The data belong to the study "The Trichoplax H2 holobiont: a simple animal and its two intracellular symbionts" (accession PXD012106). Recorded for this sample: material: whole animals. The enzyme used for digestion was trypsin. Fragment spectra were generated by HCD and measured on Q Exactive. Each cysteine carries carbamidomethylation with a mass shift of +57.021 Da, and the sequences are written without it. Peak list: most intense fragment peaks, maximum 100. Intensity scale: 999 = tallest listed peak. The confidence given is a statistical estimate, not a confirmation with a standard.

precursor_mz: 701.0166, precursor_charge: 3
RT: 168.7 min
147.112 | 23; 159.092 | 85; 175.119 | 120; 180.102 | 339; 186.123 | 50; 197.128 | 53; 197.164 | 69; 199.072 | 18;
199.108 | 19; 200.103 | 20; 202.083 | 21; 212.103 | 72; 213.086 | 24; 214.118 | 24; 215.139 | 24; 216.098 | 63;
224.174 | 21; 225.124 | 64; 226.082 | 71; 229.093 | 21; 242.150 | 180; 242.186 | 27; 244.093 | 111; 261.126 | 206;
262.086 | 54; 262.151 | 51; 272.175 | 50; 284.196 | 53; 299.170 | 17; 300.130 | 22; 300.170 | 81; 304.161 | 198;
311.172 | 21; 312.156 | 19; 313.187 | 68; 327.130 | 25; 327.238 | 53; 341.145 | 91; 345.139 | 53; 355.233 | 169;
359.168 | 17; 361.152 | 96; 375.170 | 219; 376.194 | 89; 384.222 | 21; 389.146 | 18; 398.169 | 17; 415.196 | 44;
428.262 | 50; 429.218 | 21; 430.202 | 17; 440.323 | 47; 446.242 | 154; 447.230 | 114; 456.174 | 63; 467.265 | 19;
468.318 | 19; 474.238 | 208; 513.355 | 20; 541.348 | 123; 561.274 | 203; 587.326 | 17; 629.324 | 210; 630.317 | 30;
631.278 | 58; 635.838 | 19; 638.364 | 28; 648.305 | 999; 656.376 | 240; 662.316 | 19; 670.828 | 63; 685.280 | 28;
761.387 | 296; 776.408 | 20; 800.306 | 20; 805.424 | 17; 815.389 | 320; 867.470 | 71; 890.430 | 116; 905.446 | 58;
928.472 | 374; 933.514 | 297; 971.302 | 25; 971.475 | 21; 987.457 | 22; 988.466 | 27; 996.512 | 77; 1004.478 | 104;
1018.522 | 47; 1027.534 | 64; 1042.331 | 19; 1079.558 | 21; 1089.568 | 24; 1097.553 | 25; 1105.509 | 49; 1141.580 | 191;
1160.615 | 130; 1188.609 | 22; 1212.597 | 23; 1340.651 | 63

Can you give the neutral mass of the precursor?
Subtract 1.00728 from the m/z and multiply the result by 3: 2100.028 Da.

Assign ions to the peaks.
159.092: Imm-W; 175.119: y1; 224.174: b2-18; 242.186: b2; 262.151: y2; 300.130: NAN internal; 327.130: DPN internal; 341.145: PNE internal; 345.139: NET internal; 359.168: y3-17; 376.194: y3; 415.196: WLD internal; 428.262: b3; 429.218: y4-18; 430.202: y4-17; 447.230: y4; 456.174: DPNE internal; 513.355: a4; 541.348: b4; 561.274: y5; 631.278: y6-17; 638.364: b5-18; 648.305: y6; 656.376: b5; 662.316: b11-17(2+); 670.828: b11(2+); 685.280: PNETNE internal; 761.387: y7; 867.470: b7; 890.430: y8; 987.457: y9-17; 988.466: y9-17 M+1; 996.512: b8; 1004.478: y9; 1079.558: b9-18; 1097.553: b9; 1340.651: b11

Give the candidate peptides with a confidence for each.
KIWLDPNETNEISNANSR
Probability: 99%